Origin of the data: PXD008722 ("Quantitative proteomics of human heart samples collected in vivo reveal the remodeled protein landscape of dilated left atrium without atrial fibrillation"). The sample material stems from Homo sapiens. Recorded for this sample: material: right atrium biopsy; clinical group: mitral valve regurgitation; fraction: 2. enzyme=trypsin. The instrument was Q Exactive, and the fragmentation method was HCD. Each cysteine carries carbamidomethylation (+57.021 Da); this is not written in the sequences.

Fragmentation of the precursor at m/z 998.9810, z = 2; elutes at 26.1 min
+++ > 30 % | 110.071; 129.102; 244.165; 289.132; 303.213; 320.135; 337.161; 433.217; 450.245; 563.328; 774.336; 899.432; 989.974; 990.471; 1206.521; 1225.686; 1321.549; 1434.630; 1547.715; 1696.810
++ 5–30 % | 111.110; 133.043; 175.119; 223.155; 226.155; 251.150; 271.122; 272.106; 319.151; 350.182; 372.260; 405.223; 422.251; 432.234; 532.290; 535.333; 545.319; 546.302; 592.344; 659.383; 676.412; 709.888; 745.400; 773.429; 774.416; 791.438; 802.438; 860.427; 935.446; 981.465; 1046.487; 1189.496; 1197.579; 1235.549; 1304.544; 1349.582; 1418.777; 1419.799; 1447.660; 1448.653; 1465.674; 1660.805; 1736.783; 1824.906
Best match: QAHILLDCGEDNVCKPK - 99%
Chemical formula: C83H137N25O28S2
Calculated monoisotopic mass: 1995.9506 Da
Organism: Homo sapiens
Observed mass: 1995.947 Da
Fragment annotation: y2 244.17, y3 372.26, y4 532.29, y6 745.40, y7 860.43, y9 1046.49, y10 1206.52, y11 1321.55, y12 1434.63, y13 1547.72, y14 1660.81, y15^2+ 899.43, b3 337.16, b4 450.25, b5 563.33, b6 676.41, b7 791.44, b13 1465.67, y1-H2O 129.10, y2-H2O 226.16, y10-NH3 1189.50, b3-H2O 319.15, b3-NH3 320.14, b4-H2O 432.23, b4-NH3 433.22, b5-H2O 545.32, b5-NH3 546.30, b6-NH3 659.38, b7-H2O 773.43, b7-NH3 774.42, b12-NH3 1349.58, b13-H2O 1447.66, b13-NH3 1448.65, b15-NH3 1736.78, a4 422.25, a5 535.33, precursor-H2O^2+ 989.97, precursor-NH3^2+ 990.47, internal HI-CO 223.16, internal HI 251.15, internal CK 289.13, imm H 110.07, imm C(cam) 133.04